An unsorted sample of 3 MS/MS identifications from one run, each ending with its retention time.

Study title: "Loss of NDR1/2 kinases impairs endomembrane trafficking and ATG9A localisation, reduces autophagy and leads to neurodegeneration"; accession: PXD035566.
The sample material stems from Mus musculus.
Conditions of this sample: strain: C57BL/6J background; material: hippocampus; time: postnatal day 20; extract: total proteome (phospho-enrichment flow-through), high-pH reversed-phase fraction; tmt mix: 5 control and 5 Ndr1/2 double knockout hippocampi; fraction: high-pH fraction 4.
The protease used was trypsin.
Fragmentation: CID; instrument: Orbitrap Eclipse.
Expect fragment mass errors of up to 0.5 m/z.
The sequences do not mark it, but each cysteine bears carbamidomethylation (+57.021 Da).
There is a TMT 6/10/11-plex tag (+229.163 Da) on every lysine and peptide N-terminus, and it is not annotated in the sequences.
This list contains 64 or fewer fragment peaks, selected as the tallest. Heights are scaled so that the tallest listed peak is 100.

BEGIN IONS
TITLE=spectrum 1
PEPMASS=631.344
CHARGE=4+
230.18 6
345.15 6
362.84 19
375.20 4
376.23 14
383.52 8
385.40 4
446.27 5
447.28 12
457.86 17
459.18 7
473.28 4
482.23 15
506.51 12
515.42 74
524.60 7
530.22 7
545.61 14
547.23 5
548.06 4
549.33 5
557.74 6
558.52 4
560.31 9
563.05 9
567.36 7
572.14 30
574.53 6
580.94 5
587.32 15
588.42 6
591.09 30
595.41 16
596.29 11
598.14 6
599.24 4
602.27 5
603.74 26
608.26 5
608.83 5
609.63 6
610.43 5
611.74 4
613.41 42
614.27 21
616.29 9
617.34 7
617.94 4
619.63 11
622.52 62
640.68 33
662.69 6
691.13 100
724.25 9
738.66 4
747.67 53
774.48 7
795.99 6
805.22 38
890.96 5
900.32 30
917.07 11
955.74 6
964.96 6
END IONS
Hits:
1) DHLEW[Trp->Kynurenin]DLTVSRPLNVELPR: very likely, 90%
Peak identities:
y12^2	691.13
b6^2	515.42
b8^2	622.52
y13^2	747.67
y5	613.41
y14^2	805.22
y11^2	640.68
b7^2	572.14
y10^2	591.09
y15^2	900.32
y5 iso1	614.27
b4^2	362.84
b5^2	457.86
b3	595.41
b2	482.23
b4	724.25
a3	567.36
b1	345.15
y3	385.40
Retention time: 108.1 min

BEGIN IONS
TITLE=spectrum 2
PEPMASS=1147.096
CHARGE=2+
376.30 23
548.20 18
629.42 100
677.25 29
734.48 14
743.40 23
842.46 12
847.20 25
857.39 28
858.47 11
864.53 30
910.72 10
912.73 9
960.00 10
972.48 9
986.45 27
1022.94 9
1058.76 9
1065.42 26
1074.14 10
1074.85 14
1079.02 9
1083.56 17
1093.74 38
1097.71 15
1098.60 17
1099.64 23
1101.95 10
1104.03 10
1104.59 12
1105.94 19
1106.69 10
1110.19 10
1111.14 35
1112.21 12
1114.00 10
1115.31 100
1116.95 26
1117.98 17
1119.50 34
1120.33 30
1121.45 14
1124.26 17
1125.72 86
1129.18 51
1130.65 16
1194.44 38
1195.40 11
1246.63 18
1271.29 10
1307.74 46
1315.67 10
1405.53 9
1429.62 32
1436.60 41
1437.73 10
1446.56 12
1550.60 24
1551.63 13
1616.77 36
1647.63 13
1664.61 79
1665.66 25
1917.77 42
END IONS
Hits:
1) GFNEGLW[Dioxidation]EIENNPGVK: very likely, 90%
Peak identities:
y4	629.42
b12	1664.61
b9	1307.74
b15	1917.77
b10	1436.60
b8	1194.44
y12	1616.77
y10-17	1429.62
y13-18^2	864.53
b4	677.25
y6	857.39
y7	986.45
b7	1065.42
b12 iso1	1665.66
b11	1550.60
y5	743.40
y8	1099.64
y1	376.30
b3	548.20
b12-17	1647.63
b11 iso1	1551.63
y10	1446.56
y6 iso1	858.47
b8 iso1	1195.40
b10 iso1	1437.73
Retention time: 113.7 min

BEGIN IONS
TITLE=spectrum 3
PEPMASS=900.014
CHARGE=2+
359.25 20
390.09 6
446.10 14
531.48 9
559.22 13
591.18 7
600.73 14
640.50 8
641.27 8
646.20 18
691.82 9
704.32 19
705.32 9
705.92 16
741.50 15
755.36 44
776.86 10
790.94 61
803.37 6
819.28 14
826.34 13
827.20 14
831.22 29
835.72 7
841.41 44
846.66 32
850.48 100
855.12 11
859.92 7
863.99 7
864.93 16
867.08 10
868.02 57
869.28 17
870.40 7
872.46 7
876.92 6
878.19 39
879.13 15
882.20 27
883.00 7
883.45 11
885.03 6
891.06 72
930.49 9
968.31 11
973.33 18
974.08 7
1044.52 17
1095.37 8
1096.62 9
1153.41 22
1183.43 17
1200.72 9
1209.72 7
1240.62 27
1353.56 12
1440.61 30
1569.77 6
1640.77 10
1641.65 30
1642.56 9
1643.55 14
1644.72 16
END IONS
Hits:
1) ESLSGQAAARPLVATV: near certain, 99%
Peak identities:
parent-18^2	891.06
b14^2	790.94
y7	755.36
b15^2	841.41
y15	1440.61
b6	831.22
y13	1240.62
y12	1153.41
b1	359.25
b8	973.33
b4	646.20
b10-17	1183.43
b9	1044.52
b12^2	705.92
b10^2	600.73
b2	446.10
b3	559.22
y8	826.34
y14	1353.56
y10	968.31
y11	1096.62
b10	1200.72
a6	803.37
Retention time: 82.5 min